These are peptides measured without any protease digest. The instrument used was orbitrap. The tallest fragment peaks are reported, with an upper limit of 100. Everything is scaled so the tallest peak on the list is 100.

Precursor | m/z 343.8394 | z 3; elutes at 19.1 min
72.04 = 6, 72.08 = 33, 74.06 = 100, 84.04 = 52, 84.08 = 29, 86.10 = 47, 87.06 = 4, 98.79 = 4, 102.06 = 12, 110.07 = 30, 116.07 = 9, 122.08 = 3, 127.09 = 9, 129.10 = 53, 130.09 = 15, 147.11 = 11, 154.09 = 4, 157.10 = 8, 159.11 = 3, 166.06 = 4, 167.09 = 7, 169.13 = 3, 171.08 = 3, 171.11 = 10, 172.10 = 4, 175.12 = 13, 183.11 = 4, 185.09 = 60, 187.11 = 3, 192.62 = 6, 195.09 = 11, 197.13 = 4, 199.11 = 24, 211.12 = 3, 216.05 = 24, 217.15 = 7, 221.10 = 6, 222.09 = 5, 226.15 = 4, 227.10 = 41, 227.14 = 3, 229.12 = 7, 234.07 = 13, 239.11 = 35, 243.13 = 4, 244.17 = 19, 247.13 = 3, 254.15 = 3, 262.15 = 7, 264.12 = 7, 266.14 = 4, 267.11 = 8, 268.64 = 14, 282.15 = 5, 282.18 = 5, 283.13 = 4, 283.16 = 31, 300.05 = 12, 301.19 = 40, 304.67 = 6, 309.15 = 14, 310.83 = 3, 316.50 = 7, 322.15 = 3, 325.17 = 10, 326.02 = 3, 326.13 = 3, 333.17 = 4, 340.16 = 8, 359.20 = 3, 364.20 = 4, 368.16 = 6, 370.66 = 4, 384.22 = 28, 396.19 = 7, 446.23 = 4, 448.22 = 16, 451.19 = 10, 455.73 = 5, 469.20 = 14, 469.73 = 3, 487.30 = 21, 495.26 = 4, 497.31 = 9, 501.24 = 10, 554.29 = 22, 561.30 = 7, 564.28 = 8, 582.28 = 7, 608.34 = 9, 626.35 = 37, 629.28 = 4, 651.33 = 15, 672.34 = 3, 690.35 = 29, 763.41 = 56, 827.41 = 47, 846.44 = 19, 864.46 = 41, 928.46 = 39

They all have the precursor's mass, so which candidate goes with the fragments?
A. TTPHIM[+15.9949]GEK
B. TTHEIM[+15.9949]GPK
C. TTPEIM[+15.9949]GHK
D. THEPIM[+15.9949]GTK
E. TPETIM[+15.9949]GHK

B, that is, TTHEIM[+15.9949]GPK.

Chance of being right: 99%
Labelled peaks: y1+ +K at 147.11 | y1++ at 74.06 | y2+ +P at 244.17 | y3+ +G at 301.19 | y4+ +M[+15.9949] at 448.22 | y5+ +I at 561.30 | y6+ +E at 690.35 | y7+ +H at 827.41 | y8+ +T at 928.46 | b3+ +TTH at 340.16 | b4+ +E at 469.20 | b5+ +I at 582.28 | y1-H2O+ at 129.10 | y1-NH3+ at 130.09 | y2-H2O+ at 226.15 | y2-NH3+ at 227.14 | y4-CH4SO+ at 384.22 | y5-CH4SO+ at 497.31 | y6-CH4SO+ at 626.35 | y6-H2O+ at 672.34 | y7-CH4SO+ at 763.41 | y8-CH4SO+ at 864.46 | y8-H2O++ at 455.73 | b2-H2O+ at 185.09 | b3-H2O+ at 322.15 | b4-H2O+ at 451.19 | b5-H2O+ at 564.28 | a5+ at 554.29 | THE internal at 368.16 | imm(E-H2O) at 84.04 | imm(K-NH3) at 84.08 | imm(L/I) at 86.10 | imm(E) at 102.06 | imm(H) at 110.07